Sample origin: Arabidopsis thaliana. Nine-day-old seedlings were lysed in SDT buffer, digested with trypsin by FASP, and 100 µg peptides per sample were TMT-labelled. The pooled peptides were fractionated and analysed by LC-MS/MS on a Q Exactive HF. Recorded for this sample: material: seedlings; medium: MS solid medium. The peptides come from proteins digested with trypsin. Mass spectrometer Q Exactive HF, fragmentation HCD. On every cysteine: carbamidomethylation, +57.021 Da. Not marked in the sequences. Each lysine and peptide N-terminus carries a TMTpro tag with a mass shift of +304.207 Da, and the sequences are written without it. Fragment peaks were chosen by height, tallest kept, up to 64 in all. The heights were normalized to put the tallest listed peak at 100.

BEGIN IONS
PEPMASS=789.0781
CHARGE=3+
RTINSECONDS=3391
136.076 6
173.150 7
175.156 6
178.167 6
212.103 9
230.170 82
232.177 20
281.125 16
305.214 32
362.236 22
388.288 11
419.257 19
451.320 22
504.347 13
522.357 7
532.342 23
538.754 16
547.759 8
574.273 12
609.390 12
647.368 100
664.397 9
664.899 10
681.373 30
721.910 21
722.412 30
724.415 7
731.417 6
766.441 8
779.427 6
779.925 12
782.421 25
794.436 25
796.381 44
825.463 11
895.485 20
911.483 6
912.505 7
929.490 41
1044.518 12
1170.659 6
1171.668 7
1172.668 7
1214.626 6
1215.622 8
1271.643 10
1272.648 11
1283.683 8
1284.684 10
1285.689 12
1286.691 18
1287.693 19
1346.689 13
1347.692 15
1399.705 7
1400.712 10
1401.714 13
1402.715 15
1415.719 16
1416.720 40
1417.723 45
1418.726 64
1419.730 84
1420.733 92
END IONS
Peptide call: MSASDPNSAIYVTDSAK - 0.90
Modifications: only the fixed ones | Error: -0.1 ppm | Share of listed intensity explained: 12% | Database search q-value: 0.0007
Fragment assignments:
- 136.076: imm(Y)
- 305.214: intact tag
- 451.320: y1
- 504.347: y2-18
- 522.357: y2
- 609.390: y3
- 724.415: y4
- 796.381: b5
- 825.463: y5